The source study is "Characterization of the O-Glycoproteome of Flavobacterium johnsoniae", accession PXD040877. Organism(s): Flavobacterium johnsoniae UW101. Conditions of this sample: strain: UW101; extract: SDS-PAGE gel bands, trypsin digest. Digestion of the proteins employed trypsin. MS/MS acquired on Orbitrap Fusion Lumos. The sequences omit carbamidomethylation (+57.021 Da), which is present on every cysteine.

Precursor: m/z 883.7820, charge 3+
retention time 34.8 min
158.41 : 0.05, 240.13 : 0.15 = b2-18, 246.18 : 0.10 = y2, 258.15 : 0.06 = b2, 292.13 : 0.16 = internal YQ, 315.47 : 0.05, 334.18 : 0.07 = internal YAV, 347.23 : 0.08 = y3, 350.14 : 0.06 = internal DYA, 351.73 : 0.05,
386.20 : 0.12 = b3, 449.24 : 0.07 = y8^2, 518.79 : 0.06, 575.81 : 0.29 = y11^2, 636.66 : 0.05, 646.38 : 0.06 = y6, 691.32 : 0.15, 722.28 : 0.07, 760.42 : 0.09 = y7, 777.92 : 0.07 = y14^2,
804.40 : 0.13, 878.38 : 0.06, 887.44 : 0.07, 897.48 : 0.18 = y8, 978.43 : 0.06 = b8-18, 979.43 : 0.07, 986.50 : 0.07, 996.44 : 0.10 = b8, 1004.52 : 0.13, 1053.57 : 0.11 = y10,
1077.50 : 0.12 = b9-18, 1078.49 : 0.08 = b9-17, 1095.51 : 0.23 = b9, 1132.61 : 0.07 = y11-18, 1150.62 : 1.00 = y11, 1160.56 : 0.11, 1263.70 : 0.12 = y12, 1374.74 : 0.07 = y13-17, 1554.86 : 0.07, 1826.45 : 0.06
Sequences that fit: {"EKQFNDYAVYQLPGVHNADITVK": 0.99}
Modified residues: none | Formula: C120H181N31O37 | Monoisotopic mass: 2648.3235 Da | Cleavages seen: 12 of 22 | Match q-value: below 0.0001 | Protein match: YD repeat protein (Fjoh_0606, A5FMC0) | Organism: Flavobacterium johnsoniae | Precursor neutral mass: 2648.324 Da | Stretches of unproven order: E1-K2, F4-A8, Y10-Q11, G14-V15, A18-I20, V22-K23